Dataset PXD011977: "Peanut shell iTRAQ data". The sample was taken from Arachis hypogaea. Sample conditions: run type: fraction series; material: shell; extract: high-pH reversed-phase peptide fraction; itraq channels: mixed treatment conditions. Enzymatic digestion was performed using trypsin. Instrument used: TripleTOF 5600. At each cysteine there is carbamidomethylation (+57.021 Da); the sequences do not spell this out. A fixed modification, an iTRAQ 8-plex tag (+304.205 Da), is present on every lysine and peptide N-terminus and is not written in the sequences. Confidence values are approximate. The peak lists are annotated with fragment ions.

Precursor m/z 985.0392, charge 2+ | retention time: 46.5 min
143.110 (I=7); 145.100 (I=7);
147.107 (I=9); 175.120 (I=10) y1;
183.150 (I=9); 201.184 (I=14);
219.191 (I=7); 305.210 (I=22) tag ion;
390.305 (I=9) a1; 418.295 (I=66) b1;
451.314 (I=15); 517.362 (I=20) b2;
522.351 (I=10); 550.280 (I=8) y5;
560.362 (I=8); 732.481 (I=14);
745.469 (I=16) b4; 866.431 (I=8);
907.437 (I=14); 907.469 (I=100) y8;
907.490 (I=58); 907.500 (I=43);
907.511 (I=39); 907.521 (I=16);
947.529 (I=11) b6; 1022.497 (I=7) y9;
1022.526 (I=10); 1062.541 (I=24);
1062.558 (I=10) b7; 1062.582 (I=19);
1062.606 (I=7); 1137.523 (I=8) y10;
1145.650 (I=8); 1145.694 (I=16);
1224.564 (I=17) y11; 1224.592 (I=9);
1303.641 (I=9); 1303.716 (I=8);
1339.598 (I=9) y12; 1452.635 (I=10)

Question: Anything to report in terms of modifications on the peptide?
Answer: No modification to report.

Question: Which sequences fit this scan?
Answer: IVLDSDDPLFGGFNR - secure